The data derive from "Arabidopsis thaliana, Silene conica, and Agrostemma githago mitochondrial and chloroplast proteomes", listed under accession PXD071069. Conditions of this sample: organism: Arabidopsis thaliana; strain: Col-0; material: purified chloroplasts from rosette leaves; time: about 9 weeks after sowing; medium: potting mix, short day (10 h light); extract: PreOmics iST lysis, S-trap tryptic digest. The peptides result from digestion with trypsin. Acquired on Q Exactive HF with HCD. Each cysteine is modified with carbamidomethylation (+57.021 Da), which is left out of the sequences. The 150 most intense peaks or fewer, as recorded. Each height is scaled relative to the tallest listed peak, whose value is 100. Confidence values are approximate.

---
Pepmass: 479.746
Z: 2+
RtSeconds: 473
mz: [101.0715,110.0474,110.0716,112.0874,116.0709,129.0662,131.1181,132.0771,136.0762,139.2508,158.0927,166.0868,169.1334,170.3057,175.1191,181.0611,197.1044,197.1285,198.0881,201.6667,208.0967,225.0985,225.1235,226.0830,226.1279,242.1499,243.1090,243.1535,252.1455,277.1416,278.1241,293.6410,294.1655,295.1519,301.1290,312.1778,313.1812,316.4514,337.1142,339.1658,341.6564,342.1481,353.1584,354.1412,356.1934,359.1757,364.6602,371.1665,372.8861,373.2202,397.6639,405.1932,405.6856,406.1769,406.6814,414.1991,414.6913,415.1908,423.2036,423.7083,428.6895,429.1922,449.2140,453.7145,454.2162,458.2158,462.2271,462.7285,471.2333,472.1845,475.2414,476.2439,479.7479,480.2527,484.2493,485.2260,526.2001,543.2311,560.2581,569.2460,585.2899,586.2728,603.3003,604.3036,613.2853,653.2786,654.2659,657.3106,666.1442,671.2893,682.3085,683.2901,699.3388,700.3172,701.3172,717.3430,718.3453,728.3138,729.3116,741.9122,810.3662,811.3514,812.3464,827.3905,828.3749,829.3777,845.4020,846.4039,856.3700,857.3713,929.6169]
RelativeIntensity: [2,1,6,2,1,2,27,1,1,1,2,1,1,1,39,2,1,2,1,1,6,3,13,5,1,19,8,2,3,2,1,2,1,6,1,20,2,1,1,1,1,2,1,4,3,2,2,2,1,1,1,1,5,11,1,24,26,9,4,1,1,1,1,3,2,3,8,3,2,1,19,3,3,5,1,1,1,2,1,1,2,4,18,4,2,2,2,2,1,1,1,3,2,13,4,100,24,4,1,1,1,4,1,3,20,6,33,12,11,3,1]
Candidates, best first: {"IQNQYHR": 0.99}
Modifications: none
Formula: C41H63N15O12
Theoretical neutral mass: 957.4781 Da
Share of listed intensity explained: 70%
Bonds covered: 6 of 6
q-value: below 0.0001
Neutral mass: 957.477 Da
Fragment assignments: 101.0715 (Q immonium), 110.0716 (H immonium), 112.0874 (R-NH3 immonium), 136.0762 (Y immonium), 158.0927 (y_1-NH3), 175.1191 (y_1), 225.1235 (b_2-NH3), 226.1279 (b_2-NH3 isotope), 242.1499 (b_2), 243.1090 (internal QN), 243.1535 (b_2 isotope), 293.6410 (y_4-NH3++), 294.1655 (y_2-H2O), 295.1519 (y_2-NH3), 301.1290 (internal YH), 312.1778 (y_2), 313.1812 (y_2 isotope), 339.1658 (b_3-NH3), 356.1934 (b_3), 359.1757 (y_5++), 371.1665 (internal QNQ), 414.6913 (y_6-NH3++), 415.1908 (y_6-NH3++ isotope), 423.2036 (y_6++), 423.7083 (y_6++ isotope), 458.2158 (y_3-NH3), 471.2333 (precursor-NH3++), 475.2414 (y_3), 476.2439 (y_3 isotope), 479.7479 (precursor++), 484.2493 (b_4), 543.2311 (internal NQYH), 585.2899 (y_4-H2O), 586.2728 (y_4-NH3), 603.3003 (y_4), 604.3036 (y_4 isotope), 700.3172 (y_5-NH3), 701.3172 (y_5-NH3 isotope), 717.3430 (y_5), 718.3453 (y_5 isotope), 828.3749 (y_6-NH3), 829.3777 (y_6-NH3 isotope), 845.4020 (y_6), 846.4039 (y_6 isotope)